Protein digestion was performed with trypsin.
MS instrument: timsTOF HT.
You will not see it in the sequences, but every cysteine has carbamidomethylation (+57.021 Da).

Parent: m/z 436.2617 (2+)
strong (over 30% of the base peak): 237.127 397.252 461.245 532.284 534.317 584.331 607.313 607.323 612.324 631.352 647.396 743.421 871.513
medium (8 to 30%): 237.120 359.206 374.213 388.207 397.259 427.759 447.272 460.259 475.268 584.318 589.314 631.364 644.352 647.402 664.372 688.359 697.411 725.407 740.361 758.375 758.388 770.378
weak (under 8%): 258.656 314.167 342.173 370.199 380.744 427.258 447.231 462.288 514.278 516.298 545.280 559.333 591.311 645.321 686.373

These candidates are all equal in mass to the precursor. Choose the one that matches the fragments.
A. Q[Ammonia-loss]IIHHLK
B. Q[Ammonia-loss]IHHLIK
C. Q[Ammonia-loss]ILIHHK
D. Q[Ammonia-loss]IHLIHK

Chosen: A (Q[Ammonia-loss]IIHHLK). Match counts for b and y ions: 7 for A, 4 for B, 4 for C and 5 for D.

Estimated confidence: 0.90
Fragment annotation:
m/z 380.744: y6 2+
m/z 397.259: y3
m/z 427.258: p-H2O 2+
m/z 447.272: a4
m/z 475.268: b4
m/z 534.317: y4
m/z 584.331: a5
m/z 612.324: b5
m/z 647.396: y5
m/z 697.411: a6
m/z 725.407: b6
m/z 871.513: p